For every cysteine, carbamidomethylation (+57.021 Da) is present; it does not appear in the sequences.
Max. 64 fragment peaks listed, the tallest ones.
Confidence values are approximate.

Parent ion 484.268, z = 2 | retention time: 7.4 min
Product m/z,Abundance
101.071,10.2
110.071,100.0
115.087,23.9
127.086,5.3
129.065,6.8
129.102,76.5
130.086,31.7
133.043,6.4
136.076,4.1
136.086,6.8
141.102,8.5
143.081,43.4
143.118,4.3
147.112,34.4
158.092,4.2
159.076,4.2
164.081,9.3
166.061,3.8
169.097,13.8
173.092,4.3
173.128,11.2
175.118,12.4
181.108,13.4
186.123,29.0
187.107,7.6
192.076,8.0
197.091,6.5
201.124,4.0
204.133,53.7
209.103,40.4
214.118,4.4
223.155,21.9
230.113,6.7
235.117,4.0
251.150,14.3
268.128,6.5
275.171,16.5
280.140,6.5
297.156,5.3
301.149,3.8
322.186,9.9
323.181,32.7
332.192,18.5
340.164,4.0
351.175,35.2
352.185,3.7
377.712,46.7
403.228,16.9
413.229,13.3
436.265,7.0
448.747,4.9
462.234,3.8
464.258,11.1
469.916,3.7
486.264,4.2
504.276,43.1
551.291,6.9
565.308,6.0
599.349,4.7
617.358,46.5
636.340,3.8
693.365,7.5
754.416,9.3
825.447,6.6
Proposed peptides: {"AAAHLTAGAGK": "99%"}
Explained intensity: 85%
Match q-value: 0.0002
Stretches of unproven order: none
Fragment annotation:
147.112,y1
204.133,y2
275.171,y3
332.192,y4
403.228,y5
504.276,y6
617.358,y7
754.416,y8
377.712,y8++
825.447,y9
413.229,y9++
448.747,y10++
143.081,b2
214.118,b3
351.175,b4
464.258,b5
565.308,b6
636.340,b7
693.365,b8
129.102,y1-H2O
130.086,y1-NH3
187.107,y2-NH3
486.264,y6-H2O
599.349,y7-H2O
115.087,a2
186.123,a3
323.181,a4
436.265,a5
101.071,int. AG-CO
129.065,int. AG
173.092,int. TA
181.108,int. AH-CO
209.103,int. AH
223.155,int. HL-CO
230.113,int. TAG
251.150,int. HL
280.140,int. AAH
301.149,int. TAGA
322.186,int. AHL
110.071,immonium H

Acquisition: Proteolysis was carried out with trypsin. Instrument: Q Exactive HF; fragmentation: HCD.